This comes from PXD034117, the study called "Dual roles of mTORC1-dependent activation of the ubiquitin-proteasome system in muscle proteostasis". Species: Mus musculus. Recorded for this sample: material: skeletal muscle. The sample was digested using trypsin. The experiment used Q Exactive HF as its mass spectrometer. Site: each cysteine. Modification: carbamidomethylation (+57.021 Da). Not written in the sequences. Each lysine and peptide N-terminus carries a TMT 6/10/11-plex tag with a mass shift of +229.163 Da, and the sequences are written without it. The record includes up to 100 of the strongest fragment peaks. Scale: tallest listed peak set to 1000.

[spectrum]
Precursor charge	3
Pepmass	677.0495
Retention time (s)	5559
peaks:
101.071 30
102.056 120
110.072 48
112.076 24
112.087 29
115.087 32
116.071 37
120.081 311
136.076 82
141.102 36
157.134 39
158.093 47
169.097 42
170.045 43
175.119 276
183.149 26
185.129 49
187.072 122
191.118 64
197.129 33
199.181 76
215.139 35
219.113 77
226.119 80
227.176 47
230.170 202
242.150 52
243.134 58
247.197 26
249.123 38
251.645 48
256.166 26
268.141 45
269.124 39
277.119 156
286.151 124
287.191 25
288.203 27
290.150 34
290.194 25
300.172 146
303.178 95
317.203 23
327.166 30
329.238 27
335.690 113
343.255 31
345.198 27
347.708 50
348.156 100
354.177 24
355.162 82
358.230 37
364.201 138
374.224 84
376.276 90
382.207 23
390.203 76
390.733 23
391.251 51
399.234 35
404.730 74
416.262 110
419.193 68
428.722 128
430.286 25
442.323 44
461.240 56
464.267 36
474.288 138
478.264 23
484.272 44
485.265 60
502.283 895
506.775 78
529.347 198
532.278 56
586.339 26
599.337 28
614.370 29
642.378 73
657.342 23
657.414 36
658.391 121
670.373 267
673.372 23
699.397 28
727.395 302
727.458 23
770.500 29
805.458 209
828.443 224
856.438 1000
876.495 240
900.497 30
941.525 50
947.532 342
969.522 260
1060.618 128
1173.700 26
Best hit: GSQPAGELLAAFELIQR
Match confidence: confident, 99%
Theoretical neutral mass: 2028.1207 Da; Intensity explained: 78%; Backbone bonds with an ion: 16 of 16; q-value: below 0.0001; From protein: Dysferlin (Dysf, Q9ESD7); Protein's organism: Mus musculus; Precursor neutral mass: 2028.127 Da
Fragment assignments: 101.071 -> immonium Q, 102.056 -> immonium E, 112.087 -> immonium R-NH3, 120.081 -> immonium F, 141.102 -> internal-PA-CO, 157.134 -> internal-LA-CO, 158.093 -> y1-NH3, 169.097 -> internal-PA, 175.119 -> y1, 185.129 -> internal-LA, 187.072 -> internal-GE, 191.118 -> internal-AF-CO, 199.181 -> internal-LL-CO, 215.139 -> internal-EL-CO, 219.113 -> internal-AF, 226.119 -> internal-QP, 227.176 -> internal-LL, 230.170 -> intact tag, 242.150 -> internal-IQ, 243.134 -> internal-EL, 249.123 -> internal-FE-CO, 256.166 -> internal-LAA, 277.119 -> internal-FE, 286.151 -> y2-NH3, 287.191 -> b1, 290.150 -> internal-AAF, 303.178 -> y2, 348.156 -> internal-AFE, 354.177 -> internal-QPAG, 355.162 -> internal-PAGE, 374.224 -> b2, 390.203 -> internal-FEL, 399.234 -> y3-NH3, 416.262 -> y3, 419.193 -> internal-AAFE, 461.240 -> internal-AFEL, 474.288 -> a3, 484.272 -> b3-H2O, 502.283 -> b3, 529.347 -> y4, 599.337 -> b4, 642.378 -> a5, 658.391 -> y5, 670.373 -> b5, 699.397 -> a6, 727.395 -> b6, 805.458 -> y6, 828.443 -> a7, 856.438 -> b7, 876.495 -> y7, 941.525 -> a8, 947.532 -> y8, 969.522 -> b8, 1060.618 -> y9, 1173.700 -> y10